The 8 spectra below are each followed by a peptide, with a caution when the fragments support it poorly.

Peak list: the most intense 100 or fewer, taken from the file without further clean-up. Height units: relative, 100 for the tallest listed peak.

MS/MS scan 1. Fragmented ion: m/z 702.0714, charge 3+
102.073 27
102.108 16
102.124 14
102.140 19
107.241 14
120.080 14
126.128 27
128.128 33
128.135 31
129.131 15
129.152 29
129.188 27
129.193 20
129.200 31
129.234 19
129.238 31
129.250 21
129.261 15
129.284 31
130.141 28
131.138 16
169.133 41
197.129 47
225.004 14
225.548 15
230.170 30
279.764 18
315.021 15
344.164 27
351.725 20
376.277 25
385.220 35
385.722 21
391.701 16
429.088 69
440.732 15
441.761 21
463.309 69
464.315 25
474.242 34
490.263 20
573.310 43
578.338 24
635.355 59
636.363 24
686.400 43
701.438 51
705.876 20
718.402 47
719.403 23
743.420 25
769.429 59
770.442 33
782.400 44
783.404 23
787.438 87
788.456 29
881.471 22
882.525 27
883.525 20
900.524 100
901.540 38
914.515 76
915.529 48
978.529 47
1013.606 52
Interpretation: [TMT6plex]-EDVLTLLLPVM[Oxidation]GDSK[TMT6plex] - 0.99
Matched peaks:
900.524 b6+
787.438 b5+
914.515 y7-CH4SO+
463.309 y2+
635.355 y4+
769.429 b5-H2O+
1013.606 b7+
197.129 int. PV
978.529 y7+
782.400 y5+
686.400 b4+
573.310 b3+
169.133 int. PV-CO
474.242 b2+
128.128 reporter ion
128.135 reporter ion
230.170 tag ion
130.141 reporter ion
126.128 reporter ion
882.525 b6-H2O+
344.164 int. PVM[Oxidation]
464.315 y2+ M+1
376.277 y1+
636.363 y4+ M+1
578.338 y3+
783.404 y5+ M+1
881.471 y6+
883.525 b6-H2O+ M+1
131.138 reporter ion
391.701 y5++
129.131 reporter ion

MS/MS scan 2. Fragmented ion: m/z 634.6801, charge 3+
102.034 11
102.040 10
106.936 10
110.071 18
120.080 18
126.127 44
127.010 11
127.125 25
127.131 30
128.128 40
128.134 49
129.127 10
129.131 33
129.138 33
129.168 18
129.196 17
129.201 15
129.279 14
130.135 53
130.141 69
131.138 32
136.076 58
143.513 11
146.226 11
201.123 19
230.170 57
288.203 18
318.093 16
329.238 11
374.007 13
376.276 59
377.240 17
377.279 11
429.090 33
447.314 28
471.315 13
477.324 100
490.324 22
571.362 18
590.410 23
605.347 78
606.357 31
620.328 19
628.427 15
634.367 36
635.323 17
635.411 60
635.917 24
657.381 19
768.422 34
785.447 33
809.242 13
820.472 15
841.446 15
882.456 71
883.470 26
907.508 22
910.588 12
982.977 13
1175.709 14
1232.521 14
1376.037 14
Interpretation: [TMT6plex]-FLDYNLSDDITK[TMT6plex] - 0.99
Matched peaks:
477.324 y2+
605.347 b3+
882.456 b5+
130.141 reporter ion
376.276 y1+
136.076 immonium Y
230.170 tag ion
130.135 reporter ion
128.134 reporter ion
126.127 reporter ion
128.128 reporter ion
768.422 b4+
129.131 reporter ion
129.138 reporter ion
131.138 reporter ion
127.131 reporter ion
127.125 reporter ion
590.410 y3+
490.324 b2+
907.508 y6+
201.123 int. LS
120.080 immonium F
377.240 b1+
318.093 int. SDD
820.472 y5+
377.279 y1+ M+1
129.127 reporter ion

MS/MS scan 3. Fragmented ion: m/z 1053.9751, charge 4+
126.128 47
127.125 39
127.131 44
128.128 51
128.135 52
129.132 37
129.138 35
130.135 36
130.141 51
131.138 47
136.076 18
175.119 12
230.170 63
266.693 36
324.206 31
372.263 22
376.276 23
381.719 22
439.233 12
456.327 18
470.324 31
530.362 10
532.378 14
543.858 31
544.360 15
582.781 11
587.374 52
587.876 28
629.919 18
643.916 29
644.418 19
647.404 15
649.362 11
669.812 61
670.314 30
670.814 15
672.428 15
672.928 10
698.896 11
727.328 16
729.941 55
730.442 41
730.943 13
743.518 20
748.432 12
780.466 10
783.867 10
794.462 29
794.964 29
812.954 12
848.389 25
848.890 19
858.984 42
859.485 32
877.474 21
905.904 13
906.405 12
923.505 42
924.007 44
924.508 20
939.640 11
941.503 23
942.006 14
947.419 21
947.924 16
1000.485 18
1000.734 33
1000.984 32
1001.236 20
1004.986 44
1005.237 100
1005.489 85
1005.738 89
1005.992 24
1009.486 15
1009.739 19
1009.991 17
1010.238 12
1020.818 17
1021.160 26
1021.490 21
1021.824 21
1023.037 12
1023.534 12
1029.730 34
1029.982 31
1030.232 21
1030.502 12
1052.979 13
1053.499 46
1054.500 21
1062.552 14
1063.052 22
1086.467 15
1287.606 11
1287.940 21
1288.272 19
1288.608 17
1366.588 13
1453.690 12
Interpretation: [TMT6plex]-GVK[TMT6plex]PVFSIGDEEEYDT[Phospho]DEIDSSSMS[Phospho]DDDRK[TMT6plex] - 0.75; [TMT6plex]-GVK[TMT6plex]PVFSIGDEEEYDT[Phospho]DEIDSSS[Phospho]MSDDDRK[TMT6plex] - 0.15
Same sequence; the site is what is uncertain.
Matched peaks, taking the likeliest candidate:
230.170 tag ion
669.812 y10-H3PO4++
729.941 b10++
128.135 reporter ion
587.374 b7++
128.128 reporter ion
130.141 reporter ion
126.128 reporter ion
131.138 reporter ion
127.131 reporter ion
924.007 b13++ M+1
923.505 b13++
858.984 b12++
730.442 b10++ M+1
127.125 reporter ion
129.132 reporter ion
130.135 reporter ion
266.693 y2++
129.138 reporter ion
859.485 b12++ M+1
324.206 y3++
470.324 b5++
543.858 b6++
670.314 y10-H3PO4++ M+1
794.462 b11++
643.916 b8++
794.964 b11++ M+1
587.876 b7++ M+1
848.389 y13-H3PO4++
376.276 y1+
381.719 y4++
1063.052 b15++ M+1
372.263 b3++
924.508 b13++ M+2
743.518 b3+
848.890 y13-H3PO4++ M+1
644.418 b8++ M+1
136.076 immonium Y
727.328 y11-H3PO4++
544.360 b6++ M+1
670.814 y10-H3PO4++ M+2
672.428 b9++
647.404 y3+
1062.552 b15++
532.378 y2+
905.904 y14-H3PO4++
730.943 b10++ M+2
906.405 y14-H3PO4++ M+1
439.233 y5++
939.640 b5+
582.781 y8-H3PO4++
672.928 b9++ M+1
783.867 y12-H3PO4++

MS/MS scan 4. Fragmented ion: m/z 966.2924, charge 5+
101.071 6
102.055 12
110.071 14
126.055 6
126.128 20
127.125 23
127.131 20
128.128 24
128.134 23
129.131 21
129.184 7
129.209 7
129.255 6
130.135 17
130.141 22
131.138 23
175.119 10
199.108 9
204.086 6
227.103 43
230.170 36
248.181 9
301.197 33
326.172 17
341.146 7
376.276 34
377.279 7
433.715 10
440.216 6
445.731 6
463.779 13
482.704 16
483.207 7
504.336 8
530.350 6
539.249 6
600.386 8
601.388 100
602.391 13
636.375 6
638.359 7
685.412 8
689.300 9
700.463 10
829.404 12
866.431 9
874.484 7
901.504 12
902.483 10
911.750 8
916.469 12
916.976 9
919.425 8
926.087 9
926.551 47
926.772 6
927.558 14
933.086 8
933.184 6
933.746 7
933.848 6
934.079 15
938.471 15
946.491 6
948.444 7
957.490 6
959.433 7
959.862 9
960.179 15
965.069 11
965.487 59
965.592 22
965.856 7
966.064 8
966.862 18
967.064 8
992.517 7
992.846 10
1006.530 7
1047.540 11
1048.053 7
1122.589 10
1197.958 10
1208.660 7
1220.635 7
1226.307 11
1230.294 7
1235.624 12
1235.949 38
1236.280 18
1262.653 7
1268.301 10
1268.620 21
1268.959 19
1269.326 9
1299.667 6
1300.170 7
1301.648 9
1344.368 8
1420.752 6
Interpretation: [TMT6plex]-SHS[Phospho]LDDLQGDADVGK[TMT6plex]DVPTEK[TMT6plex]PETC[Carbamidomethyl]PENVPEVPQK[TMT6plex] - 0.65; [TMT6plex]-S[Phospho]HSLDDLQGDADVGK[TMT6plex]DVPTEK[TMT6plex]PETC[Carbamidomethyl]PENVPEVPQK[TMT6plex] - 0.25
Same sequence; the site is what is uncertain.
Matched peaks, taking the likeliest candidate:
601.388 y3+
926.551 y6+
230.170 tag ion
376.276 y1+
301.197 y3++
128.128 reporter ion
127.125 reporter ion
128.134 reporter ion
131.138 reporter ion
130.141 reporter ion
129.131 reporter ion
127.131 reporter ion
126.128 reporter ion
326.172 int. VPE
130.135 reporter ion
482.704 b6++
927.558 y6+ M+1
110.071 immonium H
463.779 y6++
602.391 y3+ M+1
102.055 immonium E
1047.540 b16-H3PO4++
1268.301 b28+++
433.715 b6-H3PO4++
992.846 b21+++ M+1
700.463 y4+
689.300 b10++
866.431 b6-H3PO4+
685.412 int. PTEK[TMT6plex]
504.336 y2+
341.146 int. PEN
992.517 b21+++
1220.635 y17++
377.279 y1+ M+1
483.207 b6++ M+1
539.249 b7++
440.216 int. PENV
101.071 immonium Q
636.375 b4-H3PO4+

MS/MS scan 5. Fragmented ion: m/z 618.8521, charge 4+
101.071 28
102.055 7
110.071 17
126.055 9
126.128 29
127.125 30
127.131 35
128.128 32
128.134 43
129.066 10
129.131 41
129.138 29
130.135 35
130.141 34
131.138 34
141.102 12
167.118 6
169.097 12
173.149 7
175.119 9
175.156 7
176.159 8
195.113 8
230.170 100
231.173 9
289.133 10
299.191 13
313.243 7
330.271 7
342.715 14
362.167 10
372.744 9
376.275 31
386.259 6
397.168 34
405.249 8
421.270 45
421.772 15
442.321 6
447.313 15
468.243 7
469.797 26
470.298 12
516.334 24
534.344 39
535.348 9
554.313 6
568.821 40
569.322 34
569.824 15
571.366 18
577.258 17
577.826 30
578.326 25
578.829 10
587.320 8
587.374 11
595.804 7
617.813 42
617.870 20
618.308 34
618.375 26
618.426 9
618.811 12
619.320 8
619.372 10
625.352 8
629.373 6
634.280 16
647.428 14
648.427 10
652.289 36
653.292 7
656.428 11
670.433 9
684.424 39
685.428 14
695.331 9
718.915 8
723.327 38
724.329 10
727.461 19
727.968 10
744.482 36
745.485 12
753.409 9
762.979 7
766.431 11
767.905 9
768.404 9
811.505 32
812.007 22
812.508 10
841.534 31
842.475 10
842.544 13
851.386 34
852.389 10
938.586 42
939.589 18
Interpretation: [TMT6plex]-S[Phospho]PTGAQPASAK[TMT6plex]PPPLSAK[TMT6plex] - 0.99
Matched peaks:
230.170 tag ion
421.270 y6++
128.134 reporter ion
938.586 y7+
129.131 reporter ion
534.344 y3+
684.424 int. PASAK[TMT6plex]
723.327 b5+
744.482 y5+
652.289 b4+
127.131 reporter ion
130.135 reporter ion
130.141 reporter ion
851.386 b6+
397.168 b1+
131.138 reporter ion
128.128 reporter ion
811.505 y12++
376.275 y1+
841.534 y6+
127.125 reporter ion
126.128 reporter ion
129.138 reporter ion
101.071 immonium Q
469.797 y7++
516.334 y3-H2O+
812.007 y12++ M+1
727.461 y10++
939.589 y7+ M+1
577.258 b3-H2O+
634.280 b4-H2O+
421.772 y6++ M+1
447.313 y2+
647.428 y4+
685.428 int. PASAK[TMT6plex] M+1
842.544 y6+ M+1
745.485 y5+ M+1
141.102 int. PA-CO
169.097 int. PA
470.298 y7++ M+1
587.374 int. ASAK[TMT6plex]
129.066 int. GA
724.329 b5+ M+1
648.427 y4+ M+1
727.968 y10++ M+1
852.389 b6+ M+1
812.508 y12++ M+2
767.905 b11++
231.173 tag ion M+1
535.348 y3+ M+1
753.409 b6-H3PO4+
768.404 b11++ M+1
695.331 a5+
372.744 y5++
405.249 int. PPPL
195.113 int. PP
625.352 b5-H3PO4+
718.915 b11-H3PO4++
653.292 b4+ M+1
762.979 y11++
554.313 b4-H3PO4+
167.118 int. PP-CO

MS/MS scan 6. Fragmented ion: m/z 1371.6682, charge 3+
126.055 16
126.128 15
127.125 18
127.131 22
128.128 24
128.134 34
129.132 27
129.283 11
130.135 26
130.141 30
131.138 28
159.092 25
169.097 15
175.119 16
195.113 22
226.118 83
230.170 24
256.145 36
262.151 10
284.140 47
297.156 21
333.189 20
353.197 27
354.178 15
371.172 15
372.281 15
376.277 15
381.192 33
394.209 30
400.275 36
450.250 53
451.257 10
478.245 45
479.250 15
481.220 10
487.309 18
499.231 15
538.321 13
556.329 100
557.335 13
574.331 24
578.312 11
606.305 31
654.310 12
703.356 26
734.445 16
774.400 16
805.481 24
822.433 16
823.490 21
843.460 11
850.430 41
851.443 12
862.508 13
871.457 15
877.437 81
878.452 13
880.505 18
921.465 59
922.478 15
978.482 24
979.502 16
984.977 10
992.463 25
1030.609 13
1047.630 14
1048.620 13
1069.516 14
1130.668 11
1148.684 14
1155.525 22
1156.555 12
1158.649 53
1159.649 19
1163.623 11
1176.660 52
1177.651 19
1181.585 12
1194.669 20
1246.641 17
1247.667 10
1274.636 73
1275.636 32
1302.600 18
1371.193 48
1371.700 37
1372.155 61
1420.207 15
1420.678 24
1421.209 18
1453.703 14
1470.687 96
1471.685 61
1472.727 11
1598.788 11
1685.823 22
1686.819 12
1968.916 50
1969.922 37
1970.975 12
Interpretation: [TMT6plex]-GISS[Phospho]PVAGPAQPPPWPQPAPWSQPAFYDSSEQIASR - 0.99
Matched peaks:
556.329 b4-H3PO4+
1470.687 y13+
226.118 int. QP
877.437 y8+
1274.636 b11+
1471.685 y13+ M+1
921.465 b7+
1176.660 b11-H3PO4+
1968.916 y17+
284.140 int. PW
478.245 int. PPPW
850.430 b6+
1969.922 y17+ M+1
256.145 int. PW-CO
400.275 b2+
128.134 reporter ion
381.192 int. PPW
1275.636 b11+ M+1
606.305 int. PPWPQ
130.141 reporter ion
394.209 int. PAQP
131.138 reporter ion
129.132 reporter ion
130.135 reporter ion
703.356 int. PPPWPQ
992.463 y9+
159.092 immonium W
128.128 reporter ion
978.482 b8+
574.331 y5+
230.170 tag ion
127.131 reporter ion
1155.525 y10+
195.113 int. PP
297.156 int. PAQ
823.490 b7-H3PO4+
333.189 y3+
880.505 b8-H3PO4+
487.309 b3+
127.125 reporter ion
1302.600 y11+
1246.641 a11+
822.433 a6+
175.119 y1+
354.178 int. GPAQ
126.128 reporter ion
169.097 int. PA
372.281 a2+
479.250 int. PPPW M+1
499.231 int. PWSQ
371.172 int. PWS
557.335 b4-H3PO4+ M+1
654.310 b4+
262.151 y2+

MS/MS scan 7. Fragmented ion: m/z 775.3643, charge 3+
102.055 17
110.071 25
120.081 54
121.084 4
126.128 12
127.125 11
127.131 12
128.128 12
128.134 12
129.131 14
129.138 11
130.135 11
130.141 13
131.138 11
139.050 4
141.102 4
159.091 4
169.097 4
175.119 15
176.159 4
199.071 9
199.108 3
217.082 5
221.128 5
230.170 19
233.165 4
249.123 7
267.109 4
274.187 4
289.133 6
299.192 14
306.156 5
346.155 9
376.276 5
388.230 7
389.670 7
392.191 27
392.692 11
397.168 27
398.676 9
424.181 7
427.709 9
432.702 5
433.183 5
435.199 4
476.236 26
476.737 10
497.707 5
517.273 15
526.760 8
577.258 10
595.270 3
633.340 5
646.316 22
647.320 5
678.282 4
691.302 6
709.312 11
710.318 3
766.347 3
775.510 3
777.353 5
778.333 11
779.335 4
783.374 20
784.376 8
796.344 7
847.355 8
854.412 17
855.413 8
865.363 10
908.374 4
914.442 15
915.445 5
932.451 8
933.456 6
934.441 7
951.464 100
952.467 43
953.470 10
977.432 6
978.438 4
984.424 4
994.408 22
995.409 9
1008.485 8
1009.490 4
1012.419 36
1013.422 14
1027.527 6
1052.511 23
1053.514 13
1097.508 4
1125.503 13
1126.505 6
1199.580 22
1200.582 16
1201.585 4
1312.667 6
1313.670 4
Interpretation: [TMT6plex]-S[Phospho]PTNSSEIFTPAHEENVR - 0.99
Matched peaks:
951.464 y8+
120.081 immonium F
952.467 y8+ M+1
1012.419 b7+
397.168 b1+
392.191 y6++
476.236 y8++
110.071 immonium H
1052.511 y9+
1199.580 y10+
646.316 y5+
994.408 b7-H2O+
783.374 y6+
230.170 tag ion
854.412 y7+
102.055 immonium E
1200.582 y10+ M+1
914.442 b7-H3PO4+
175.119 y1+
517.273 y4+
1013.422 b7+ M+1
129.131 reporter ion
1125.503 b8+
130.141 reporter ion
1053.514 y9+ M+1
127.131 reporter ion
128.128 reporter ion
128.134 reporter ion
126.128 reporter ion
778.333 b5-H2O+
127.125 reporter ion
709.312 b4+
131.138 reporter ion
129.138 reporter ion
392.692 y6++ M+1
130.135 reporter ion
476.737 y8++ M+1
577.258 b3-H2O+
953.470 y8+ M+2
865.363 b6-H2O+
427.709 y7++
199.071 int. SE-H2O
995.409 b7-H2O+ M+1
526.760 y9++
855.413 y7+ M+1
784.376 y6+ M+1
388.230 y3+
934.441 y8-NH3+
249.123 int. FT
796.344 b5+
1126.505 b8+ M+1
1027.527 b8-H3PO4+
691.302 b4-H2O+
1312.667 y11+
915.445 b7-H3PO4+ M+1
647.320 y5+ M+1
217.082 int. SE
221.128 int. FT-CO
306.156 int. PAH
1201.585 y10+ M+2
984.424 a7+
678.282 int. PAHEEN
141.102 int. PA-CO
779.335 b5-H2O+ M+1
1097.508 a8+
121.084 immonium F M+1
274.187 y2+
169.097 int. PA
1313.670 y11+ M+1
435.199 int. PAHE
267.109 int. HE
710.318 b4+ M+1
199.108 int. PT
766.347 y6-NH3+
595.270 b3+

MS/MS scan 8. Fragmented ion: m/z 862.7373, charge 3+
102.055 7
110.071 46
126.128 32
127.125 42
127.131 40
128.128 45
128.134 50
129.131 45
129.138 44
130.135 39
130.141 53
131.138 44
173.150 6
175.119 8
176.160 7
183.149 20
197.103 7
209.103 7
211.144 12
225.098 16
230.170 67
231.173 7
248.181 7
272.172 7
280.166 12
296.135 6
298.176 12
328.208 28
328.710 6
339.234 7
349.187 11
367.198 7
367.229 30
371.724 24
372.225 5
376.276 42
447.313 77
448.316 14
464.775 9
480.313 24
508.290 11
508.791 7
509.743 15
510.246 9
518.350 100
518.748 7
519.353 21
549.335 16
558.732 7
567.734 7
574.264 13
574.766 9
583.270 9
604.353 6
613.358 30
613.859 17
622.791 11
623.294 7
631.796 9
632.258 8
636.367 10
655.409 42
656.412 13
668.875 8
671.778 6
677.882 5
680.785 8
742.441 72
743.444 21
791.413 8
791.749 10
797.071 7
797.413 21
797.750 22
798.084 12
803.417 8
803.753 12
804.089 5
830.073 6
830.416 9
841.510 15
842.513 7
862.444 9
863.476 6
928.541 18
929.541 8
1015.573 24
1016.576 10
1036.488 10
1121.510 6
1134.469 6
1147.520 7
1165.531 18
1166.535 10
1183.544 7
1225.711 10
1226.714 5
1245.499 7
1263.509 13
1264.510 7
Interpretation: [TMT6plex]-HLS[Phospho]STS[Phospho]DDEPLSSVSHAAK[TMT6plex] - 0.85; [TMT6plex]-HLSS[Phospho]TS[Phospho]DDEPLSSVSHAAK[TMT6plex] - 0.10
Same sequence; the site is what is uncertain.
Matched peaks, taking the likeliest candidate:
518.350 y3+
447.313 y2+
742.441 y5+
230.170 tag ion
130.141 reporter ion
128.134 reporter ion
110.071 immonium H
129.131 reporter ion
128.128 reporter ion
131.138 reporter ion
129.138 reporter ion
127.125 reporter ion
655.409 y4+
376.276 y1+
127.131 reporter ion
130.135 reporter ion
126.128 reporter ion
613.358 y10++
367.229 b1+
328.208 y4++
480.313 b2+
371.724 y5++
1015.573 y8+
743.444 y5+ M+1
519.353 y3+ M+1
183.149 int. PL-CO
928.541 y7+
613.859 y10++ M+1
549.335 b3-H3PO4+
225.098 int. SH
841.510 y6+
448.316 y2+ M+1
1263.509 b9-H3PO4+
656.412 y4+ M+1
280.166 int. PLS-H2O
298.176 int. PLS
211.144 int. PL
508.290 y8++
1016.576 y8+ M+1
1225.711 y10+
636.367 b4-H3PO4+
464.775 y7++
680.785 b10-H3PO4++
632.258 b9-H3PO4++
929.541 y7+ M+1
668.875 y11-H2O++
209.103 int. HA
102.055 immonium E
567.734 b8-H3PO4++
842.513 y6+ M+1
339.234 a1+
508.791 y8++ M+1
197.103 int. SH-CO
1264.510 b9-H3PO4+ M+1
231.173 tag ion M+1
1134.469 b8-H3PO4+
328.710 y4++ M+1
604.353 y10-H2O++
830.073 parent-H3PO4+++
296.135 int. SHA
677.882 y11++
1226.714 y10+ M+1
372.225 y5++ M+1

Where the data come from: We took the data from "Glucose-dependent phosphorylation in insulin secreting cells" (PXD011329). Species sampled: Rattus norvegicus. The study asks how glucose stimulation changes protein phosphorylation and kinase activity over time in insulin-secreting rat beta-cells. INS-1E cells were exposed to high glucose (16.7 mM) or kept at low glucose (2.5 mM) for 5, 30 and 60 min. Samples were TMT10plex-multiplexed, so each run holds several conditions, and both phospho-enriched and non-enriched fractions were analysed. For digestion, trypsin was used. Instrument: LTQ Orbitrap Elite.